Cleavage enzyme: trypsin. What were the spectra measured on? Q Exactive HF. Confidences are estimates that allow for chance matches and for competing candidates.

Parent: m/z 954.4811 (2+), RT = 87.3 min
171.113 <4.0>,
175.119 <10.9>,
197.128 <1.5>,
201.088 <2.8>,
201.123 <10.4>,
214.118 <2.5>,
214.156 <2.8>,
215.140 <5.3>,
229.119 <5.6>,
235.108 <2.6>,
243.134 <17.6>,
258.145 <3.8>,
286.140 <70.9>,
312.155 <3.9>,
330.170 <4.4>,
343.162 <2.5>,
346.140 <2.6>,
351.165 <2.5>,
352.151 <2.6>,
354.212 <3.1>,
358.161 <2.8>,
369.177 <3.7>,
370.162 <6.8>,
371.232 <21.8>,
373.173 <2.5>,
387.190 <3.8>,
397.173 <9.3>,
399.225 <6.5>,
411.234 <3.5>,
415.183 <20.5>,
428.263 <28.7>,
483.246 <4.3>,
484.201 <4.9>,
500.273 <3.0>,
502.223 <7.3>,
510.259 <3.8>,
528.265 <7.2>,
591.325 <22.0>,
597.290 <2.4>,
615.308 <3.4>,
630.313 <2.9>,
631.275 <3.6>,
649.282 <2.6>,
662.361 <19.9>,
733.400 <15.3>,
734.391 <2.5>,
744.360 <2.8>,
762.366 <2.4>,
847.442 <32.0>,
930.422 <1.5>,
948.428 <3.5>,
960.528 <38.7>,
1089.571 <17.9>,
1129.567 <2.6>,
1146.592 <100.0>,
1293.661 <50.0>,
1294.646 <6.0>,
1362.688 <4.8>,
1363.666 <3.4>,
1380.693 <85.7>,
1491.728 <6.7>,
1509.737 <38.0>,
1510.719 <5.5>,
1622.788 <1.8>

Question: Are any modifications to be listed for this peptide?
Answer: No, none.

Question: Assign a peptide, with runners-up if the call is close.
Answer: IGDLESFGELNAAYGPVR
Confidence: very strong

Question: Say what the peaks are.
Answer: 171.113 -> b2, 175.119 -> y1, 197.128 -> PV internal, 201.123 -> DL-CO internal, 215.140 -> LE-CO internal, 229.119 -> DL internal, 235.108 -> SF internal, 243.134 -> LE internal, 258.145 -> a3, 286.140 -> b3, 354.212 -> y3-NH3, 358.161 -> DLE internal, 371.232 -> a4, 399.225 -> b4, 411.234 -> y4-NH3, 415.183 -> GDLE internal, 428.263 -> y4, 500.273 -> a5, 510.259 -> b5-H2O, 528.265 -> b5, 591.325 -> y5, 597.290 -> b6-H2O, 662.361 -> y6, 733.400 -> y7, 744.360 -> b7-H2O, 762.366 -> b7, 847.442 -> y8, 930.422 -> b9-H2O, 948.428 -> b9, 960.528 -> y9, 1089.571 -> y10, 1129.567 -> y11-NH3, 1146.592 -> y11, 1293.661 -> y12, 1362.688 -> y13-H2O, 1363.666 -> y13-NH3, 1380.693 -> y13, 1491.728 -> y14-H2O, 1509.737 -> y14